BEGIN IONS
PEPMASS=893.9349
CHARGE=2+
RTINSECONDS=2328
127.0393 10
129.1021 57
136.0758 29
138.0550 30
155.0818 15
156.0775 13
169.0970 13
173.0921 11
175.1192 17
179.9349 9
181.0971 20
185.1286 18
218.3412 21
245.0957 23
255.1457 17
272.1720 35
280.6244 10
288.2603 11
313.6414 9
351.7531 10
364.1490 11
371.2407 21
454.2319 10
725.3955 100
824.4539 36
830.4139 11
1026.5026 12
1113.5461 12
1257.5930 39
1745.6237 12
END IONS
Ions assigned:
internal AT-H2O 155.08
internal AT 173.09
y1 175.12
b2 185.13
internal PM[Oxidation] 245.10
y2-NH3 255.15
y2 272.17
y3 371.24
internal VPQE 454.23
y6 725.40
y10 1113.55
Peptide matches:
#1 LATPM[Oxidation]GSSSDVPQEVPR, 99%
Mods: oxidation on M5 | Elemental formula: C74H123N21O28S | Calculated mass: 1785.8567 Da | Precursor neutral mass: 1785.855 Da | Stretches of unproven order: L1-A2, T3-S7, S8-V11, P12-E14

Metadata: Trypsin shaving of 1e9 conidia for 5 min at 37 C, filtered, acidified, dried; nanoLC (C18, 90 min gradient) on Q Exactive HF, Top15 DDA, positive mode. The sample: material: conidial surface peptides (trypsin shaving); medium: potato dextrose agar. Digestion enzyme: trypsin. MS/MS acquired on Q Exactive HF.